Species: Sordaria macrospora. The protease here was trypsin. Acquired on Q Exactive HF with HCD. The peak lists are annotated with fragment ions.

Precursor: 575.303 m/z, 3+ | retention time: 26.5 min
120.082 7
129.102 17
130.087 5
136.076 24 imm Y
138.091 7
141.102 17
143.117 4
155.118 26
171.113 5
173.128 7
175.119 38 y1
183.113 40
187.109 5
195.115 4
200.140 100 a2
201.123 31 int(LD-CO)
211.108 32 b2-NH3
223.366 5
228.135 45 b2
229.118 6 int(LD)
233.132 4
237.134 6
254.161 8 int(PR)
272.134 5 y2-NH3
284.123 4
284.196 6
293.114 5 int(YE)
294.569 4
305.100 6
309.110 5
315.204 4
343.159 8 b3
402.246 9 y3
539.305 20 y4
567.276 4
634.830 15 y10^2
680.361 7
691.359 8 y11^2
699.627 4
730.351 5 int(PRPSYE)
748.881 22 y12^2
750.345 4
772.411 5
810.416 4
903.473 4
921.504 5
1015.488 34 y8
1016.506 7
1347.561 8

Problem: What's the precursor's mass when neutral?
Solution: Result 1722.887 Da; calc: (m/z − 1.00728) × 3.

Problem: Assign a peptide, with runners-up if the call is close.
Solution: NLDIPRPSYEHLNR
Match confidence: 99%